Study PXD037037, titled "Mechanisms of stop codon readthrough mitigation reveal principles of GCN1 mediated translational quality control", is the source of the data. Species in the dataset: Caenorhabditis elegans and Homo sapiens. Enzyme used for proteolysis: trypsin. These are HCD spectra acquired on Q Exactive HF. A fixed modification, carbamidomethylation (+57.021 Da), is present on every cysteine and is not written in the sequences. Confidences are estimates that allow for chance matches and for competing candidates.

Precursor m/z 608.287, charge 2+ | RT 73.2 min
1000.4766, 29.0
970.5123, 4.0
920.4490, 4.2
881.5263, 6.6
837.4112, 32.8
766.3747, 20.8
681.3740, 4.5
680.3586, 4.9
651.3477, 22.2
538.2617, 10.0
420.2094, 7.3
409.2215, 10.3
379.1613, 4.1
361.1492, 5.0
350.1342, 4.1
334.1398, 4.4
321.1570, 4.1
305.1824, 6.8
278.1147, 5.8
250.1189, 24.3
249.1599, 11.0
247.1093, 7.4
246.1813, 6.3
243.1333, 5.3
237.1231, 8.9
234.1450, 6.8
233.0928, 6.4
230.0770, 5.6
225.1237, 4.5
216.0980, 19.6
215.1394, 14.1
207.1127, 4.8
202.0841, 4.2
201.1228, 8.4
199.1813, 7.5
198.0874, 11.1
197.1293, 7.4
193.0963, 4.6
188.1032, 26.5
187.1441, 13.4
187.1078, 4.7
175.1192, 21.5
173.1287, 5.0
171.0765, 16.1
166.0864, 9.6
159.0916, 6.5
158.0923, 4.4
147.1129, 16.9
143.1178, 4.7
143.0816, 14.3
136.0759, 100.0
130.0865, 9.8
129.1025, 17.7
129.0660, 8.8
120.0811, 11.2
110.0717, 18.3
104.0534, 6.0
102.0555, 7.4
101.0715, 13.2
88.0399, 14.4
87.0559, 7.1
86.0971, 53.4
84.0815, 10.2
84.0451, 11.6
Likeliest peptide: NTYADIEAYR
How sure: confident, 99%
Alternatives: none
Molecular formula: C53H78N14O19; Calculated mass: 1214.5568 Da; Cleavages seen: 7 of 9; Measured neutral mass: 1214.559 Da
Peak annotations: 84.05 imm(E-H2O) | 86.10 imm(L/I) | 87.06 a1 | 88.04 imm(D) | 102.06 imm(E) | 136.08 imm(Y) | 158.09 y1-NH3 | 175.12 y1 | 188.10 a2 | 198.09 b2-H2O | 215.14 int. IE-CO | 216.10 b2 | 225.12 int. IE-H2O | 243.13 int. IE | 321.16 y2-NH3 | 350.13 int. YAD | 361.15 b3-H2O | 379.16 b3 | 409.22 y3 | 538.26 y4 | 651.35 y5 | 766.37 y6 | 837.41 y7 | 1000.48 y8